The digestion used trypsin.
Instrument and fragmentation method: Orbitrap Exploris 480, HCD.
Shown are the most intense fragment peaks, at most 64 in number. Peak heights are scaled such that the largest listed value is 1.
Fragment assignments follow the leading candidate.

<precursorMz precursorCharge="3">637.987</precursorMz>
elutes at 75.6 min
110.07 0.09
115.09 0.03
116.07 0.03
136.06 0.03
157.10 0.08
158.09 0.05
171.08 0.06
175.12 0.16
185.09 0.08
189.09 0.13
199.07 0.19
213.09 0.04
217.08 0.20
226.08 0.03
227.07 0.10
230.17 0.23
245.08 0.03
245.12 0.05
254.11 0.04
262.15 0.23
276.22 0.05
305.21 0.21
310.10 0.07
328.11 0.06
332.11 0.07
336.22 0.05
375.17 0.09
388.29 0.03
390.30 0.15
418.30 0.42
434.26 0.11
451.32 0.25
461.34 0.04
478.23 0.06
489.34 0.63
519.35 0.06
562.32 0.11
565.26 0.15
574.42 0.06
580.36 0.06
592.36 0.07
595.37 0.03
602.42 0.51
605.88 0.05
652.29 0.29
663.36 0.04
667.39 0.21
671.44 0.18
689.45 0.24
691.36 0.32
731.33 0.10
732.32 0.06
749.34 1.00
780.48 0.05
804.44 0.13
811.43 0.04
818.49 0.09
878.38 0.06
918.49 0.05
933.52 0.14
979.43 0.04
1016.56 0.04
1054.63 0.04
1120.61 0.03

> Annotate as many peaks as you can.
175.12 -> y1 +R, 262.15 -> y2 +S, 478.23 -> y4 +SE, 565.26 -> y5 +S, 652.29 -> y6 +S, 749.34 -> y7 +P, 375.17 -> y7 2+, 878.38 -> y8 +E, 979.43 -> y9 +T, 418.30 -> b1 +[TMTpro]-L, 489.34 -> b2 +A, 602.42 -> b3 +L, 689.45 -> b4 +S, 818.49 -> b5 +E, 933.52 -> b6 +D, 158.09 -> y1-NH3, 245.12 -> y2-NH3, 731.33 -> y7-H2O, 732.32 -> y7-NH3, 671.44 -> b4-H2O, 1016.56 -> b7-H2O, 390.30 -> a1, 461.34 -> a2, 574.42 -> a3, 157.10 -> internal PS-CO, 185.09 -> internal PS, 189.09 -> internal SE-CO, 199.07 -> internal SE-H2O, 217.08 -> internal SE, 227.07 -> internal ED-H2O, 245.08 -> internal ED, 332.11 -> internal SED, 305.21 -> tag ion

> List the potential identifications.
#1 [TMTpro]-LALSEDTEPSSSESR, probability 99%
Likely co-fragmented peptide: [TMTpro]-EQELNQSISEK[TMTpro] [z=3] - 451.32 -> y1, 562.32 -> b2, 580.36 -> y2, 667.39 -> y3, 691.36 -> b3, 780.48 -> y4, 804.44 -> b4, 918.49 -> b5